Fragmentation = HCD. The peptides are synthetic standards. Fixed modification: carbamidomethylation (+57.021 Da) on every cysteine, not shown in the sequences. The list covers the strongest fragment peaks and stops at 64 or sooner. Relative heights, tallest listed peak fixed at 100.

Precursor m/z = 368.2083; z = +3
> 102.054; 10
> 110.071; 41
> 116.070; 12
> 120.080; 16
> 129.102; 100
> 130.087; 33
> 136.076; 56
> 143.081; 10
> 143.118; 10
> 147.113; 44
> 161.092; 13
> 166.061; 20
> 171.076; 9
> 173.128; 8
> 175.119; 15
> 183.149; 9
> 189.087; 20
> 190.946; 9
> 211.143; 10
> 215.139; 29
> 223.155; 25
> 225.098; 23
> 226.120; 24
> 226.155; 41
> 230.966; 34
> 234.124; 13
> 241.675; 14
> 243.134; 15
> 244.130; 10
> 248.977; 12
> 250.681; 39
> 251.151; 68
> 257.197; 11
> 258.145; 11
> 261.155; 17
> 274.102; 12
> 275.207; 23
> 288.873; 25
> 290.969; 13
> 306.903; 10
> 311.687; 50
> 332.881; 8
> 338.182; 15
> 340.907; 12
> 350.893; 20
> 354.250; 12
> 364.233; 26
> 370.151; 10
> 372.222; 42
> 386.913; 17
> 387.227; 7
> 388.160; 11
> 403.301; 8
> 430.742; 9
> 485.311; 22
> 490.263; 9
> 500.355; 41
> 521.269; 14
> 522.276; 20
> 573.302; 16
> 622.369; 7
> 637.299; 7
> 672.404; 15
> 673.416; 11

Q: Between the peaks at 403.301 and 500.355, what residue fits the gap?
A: The residue mass of proline (P) is 97.053, which matches the gap of 97.054.

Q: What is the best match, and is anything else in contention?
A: LESTGDPKKK (prob. 99%)

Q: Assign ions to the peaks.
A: 102.054 immonium E, 129.102 y1-H2O, 130.087 y1-NH3, 147.113 y1, 215.139 a2, 243.134 b2, 250.681 y4^2, 257.197 y2-H2O, 275.207 y2, 387.227 y7^2, 403.301 y3, 430.742 y8^2, 500.355 y4, 672.404 y6

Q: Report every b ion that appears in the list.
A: b2.

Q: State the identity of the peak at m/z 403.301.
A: At m/z 403.301 the ion is y3, which denotes the last 3 residues (KKK), charge 1+.